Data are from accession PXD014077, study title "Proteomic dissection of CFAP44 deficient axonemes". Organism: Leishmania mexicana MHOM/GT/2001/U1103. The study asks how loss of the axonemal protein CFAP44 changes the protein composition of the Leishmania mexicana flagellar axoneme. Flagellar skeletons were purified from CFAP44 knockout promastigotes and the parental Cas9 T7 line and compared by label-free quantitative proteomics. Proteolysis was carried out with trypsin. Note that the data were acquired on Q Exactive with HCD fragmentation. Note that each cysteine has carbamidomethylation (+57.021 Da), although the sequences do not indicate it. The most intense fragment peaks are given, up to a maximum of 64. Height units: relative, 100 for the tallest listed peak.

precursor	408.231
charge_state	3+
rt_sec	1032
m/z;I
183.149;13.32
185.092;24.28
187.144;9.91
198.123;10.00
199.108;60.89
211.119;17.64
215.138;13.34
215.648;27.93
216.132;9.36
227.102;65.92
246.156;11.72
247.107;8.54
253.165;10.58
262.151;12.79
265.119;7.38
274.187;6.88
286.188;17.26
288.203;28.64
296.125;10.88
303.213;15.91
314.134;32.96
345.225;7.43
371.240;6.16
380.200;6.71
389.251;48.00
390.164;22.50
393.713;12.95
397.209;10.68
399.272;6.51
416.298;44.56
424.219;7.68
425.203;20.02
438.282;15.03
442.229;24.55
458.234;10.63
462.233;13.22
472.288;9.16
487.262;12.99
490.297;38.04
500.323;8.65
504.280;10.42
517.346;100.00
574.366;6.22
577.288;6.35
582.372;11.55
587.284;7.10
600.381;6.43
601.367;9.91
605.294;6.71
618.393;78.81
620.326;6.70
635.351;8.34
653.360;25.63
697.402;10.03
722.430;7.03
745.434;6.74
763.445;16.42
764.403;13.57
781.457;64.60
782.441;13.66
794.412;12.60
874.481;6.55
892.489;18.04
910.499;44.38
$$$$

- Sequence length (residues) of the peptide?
  10 residues in total.

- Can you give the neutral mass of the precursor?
  Multiplying (m/z − 1.00728) by 3 gives a neutral mass of 1221.671 Da.

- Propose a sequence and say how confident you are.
  KSPEYTTLRK (confidence 0.99)

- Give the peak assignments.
  SP internal at 185.092 | TL-CO internal at 187.144 | b2-H2O at 198.123 | b2-NH3 at 199.108 | TL internal at 215.138 | b2 at 216.132 | PE internal at 227.102 | YT-H2O internal at 247.107 | YT internal at 265.119 | y2-NH3 at 286.188 | SPE-H2O internal at 296.125 | y2 at 303.213 | SPE internal at 314.134 | TLR internal at 371.240 | PEY internal at 390.164 | y3-NH3 at 399.272 | y3 at 416.298 | b4-H2O at 424.219 | b4-NH3 at 425.203 | b4 at 442.229 | TTLR internal at 472.288 | y4-NH3 at 500.323 | y8^2+ at 504.280 | y4 at 517.346 | b5-H2O at 587.284 | y5-H2O at 600.381 | y5-NH3 at 601.367 | b5 at 605.294 | y5 at 618.393 | y6-H2O at 763.445 | y6 at 781.457 | y7-H2O at 892.489 | y7 at 910.499